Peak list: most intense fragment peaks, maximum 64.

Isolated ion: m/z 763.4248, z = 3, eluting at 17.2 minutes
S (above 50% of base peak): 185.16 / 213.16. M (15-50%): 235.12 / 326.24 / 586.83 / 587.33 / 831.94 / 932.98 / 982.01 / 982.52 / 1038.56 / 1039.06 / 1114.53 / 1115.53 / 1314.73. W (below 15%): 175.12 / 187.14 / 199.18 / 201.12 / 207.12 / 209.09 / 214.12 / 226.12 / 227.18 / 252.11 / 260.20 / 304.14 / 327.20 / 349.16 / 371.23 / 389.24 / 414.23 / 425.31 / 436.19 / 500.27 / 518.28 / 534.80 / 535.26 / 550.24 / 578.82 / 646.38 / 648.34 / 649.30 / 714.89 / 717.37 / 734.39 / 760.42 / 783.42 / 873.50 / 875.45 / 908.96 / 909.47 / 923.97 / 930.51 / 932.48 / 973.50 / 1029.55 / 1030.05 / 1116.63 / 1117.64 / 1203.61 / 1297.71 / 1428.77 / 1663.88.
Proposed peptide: VIIVNSPHNPTGSVLNKEELK, confident, 99%
Elemental formula: C101H170N28O32 | Theoretical neutral mass: 2287.2536 Da | Mass error: -0.4 ppm | Cleavages seen: 15 of 20 | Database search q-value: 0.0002 | Source protein: Aminotransferase (COPRO5265_1194, B5Y9Q5) | Neutral mass: 2287.253 Da
Interpreted peaks: 185.16 a2, 199.18 int II-CO, 207.12 int PH-CO, 213.16 b2, 214.12 int VN, 227.18 int II, 235.12 int PH, 252.11 int HN, 260.20 y2, 326.24 b3, 327.20 int IVN, 349.16 int PHN, 371.23 y3-H2O, 389.24 y3, 414.23 int IVNS, 425.31 b4, 436.19 int NSPH, 500.27 y4-H2O, 518.28 y4, 586.83 b11++, 587.33 b11++ M+1, 646.38 y5, 714.89 y13++, 760.42 y6, 783.42 y14++, 831.94 y15++, 873.50 y7, 875.45 y16++, 923.97 y17-NH3++, 932.48 y17++, 932.98 y17++ M+1, 973.50 y18-NH3++, 982.01 y18++, 982.52 y18++ M+1, 1029.55 y19-H2O++, 1030.05 y19-NH3++, 1038.56 y19++, 1039.06 y19++ M+1, 1116.63 y10, 1117.64 y10 M+1, 1297.71 y12-NH3, 1314.73 y12, 1428.77 y13

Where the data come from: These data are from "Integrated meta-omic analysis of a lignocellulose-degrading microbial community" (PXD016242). Recorded for this sample: organism: SEM1b microbial consortium (Ruminiclostridium thermocellum, Coprothermobacter proteolyticus, Methanothermobacter thermautotrophicus and others); material: cells from culture; medium: spruce cellulose medium; time: 13 h. Digestion: trypsin. Acquisition details: instrument Q Exactive, fragmentation HCD.